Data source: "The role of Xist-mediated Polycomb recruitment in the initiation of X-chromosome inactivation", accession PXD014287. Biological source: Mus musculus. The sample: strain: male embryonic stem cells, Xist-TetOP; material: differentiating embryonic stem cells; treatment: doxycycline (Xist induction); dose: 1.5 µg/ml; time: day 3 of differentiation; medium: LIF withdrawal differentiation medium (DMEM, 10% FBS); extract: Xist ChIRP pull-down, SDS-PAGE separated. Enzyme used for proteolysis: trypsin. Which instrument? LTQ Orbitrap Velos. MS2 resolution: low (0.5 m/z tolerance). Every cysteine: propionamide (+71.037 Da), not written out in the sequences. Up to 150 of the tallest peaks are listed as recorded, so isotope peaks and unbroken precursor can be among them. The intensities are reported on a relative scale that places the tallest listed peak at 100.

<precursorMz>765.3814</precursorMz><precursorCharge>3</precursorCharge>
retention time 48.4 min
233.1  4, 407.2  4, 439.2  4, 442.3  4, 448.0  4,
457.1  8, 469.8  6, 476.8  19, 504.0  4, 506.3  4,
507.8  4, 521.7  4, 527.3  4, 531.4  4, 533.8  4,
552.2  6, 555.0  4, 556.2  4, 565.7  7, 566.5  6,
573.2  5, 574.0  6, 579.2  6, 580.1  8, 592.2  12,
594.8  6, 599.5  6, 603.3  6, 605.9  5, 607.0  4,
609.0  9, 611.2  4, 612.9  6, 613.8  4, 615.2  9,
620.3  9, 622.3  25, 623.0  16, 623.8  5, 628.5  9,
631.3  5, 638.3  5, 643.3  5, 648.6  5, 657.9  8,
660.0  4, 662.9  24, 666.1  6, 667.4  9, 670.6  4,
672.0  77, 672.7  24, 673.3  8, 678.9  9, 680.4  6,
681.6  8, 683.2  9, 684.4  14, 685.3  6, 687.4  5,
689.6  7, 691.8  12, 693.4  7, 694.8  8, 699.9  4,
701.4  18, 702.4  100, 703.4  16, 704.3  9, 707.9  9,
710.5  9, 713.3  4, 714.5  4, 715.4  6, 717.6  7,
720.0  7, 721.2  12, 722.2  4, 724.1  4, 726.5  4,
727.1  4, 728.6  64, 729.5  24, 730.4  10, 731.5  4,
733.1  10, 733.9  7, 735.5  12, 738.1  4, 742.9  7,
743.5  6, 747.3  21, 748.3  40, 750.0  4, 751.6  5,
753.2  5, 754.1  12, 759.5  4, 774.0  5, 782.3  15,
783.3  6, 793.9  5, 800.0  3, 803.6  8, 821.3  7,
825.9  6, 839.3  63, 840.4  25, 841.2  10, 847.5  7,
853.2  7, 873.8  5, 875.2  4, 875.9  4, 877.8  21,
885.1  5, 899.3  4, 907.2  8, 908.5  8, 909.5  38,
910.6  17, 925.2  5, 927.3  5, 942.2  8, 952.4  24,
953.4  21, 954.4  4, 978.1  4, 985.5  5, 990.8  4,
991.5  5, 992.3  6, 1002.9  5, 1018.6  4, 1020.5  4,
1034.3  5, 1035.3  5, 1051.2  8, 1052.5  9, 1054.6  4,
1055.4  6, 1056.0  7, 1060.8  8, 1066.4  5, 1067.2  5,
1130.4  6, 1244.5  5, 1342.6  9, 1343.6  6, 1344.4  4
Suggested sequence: SPEYPDGRDIIVIGN[+0.9840]DITYR
Chance of being right: 98%
PTMs: deamidation on N15
Molecular formula: C101H156N26O35
Explained intensity: 32%
Species: Mus musculus
Interpreted peaks: y3 439.2; y8(2+) 476.8; y4 552.2; b11(2+) 622.3; b12-H2O(2+) 662.9; y5 667.4; b12(2+) 672.0; b13(2+) 728.6; b14-H2O(2+) or b14-NH3(2+) 748.3; y6 782.3; y6+i 783.3; y14(2+) 803.6; y7 839.3; y7+i 840.4; y16(2+) 909.5; y8 952.4; b10 1130.4; b12 1342.6; b12+i 1343.6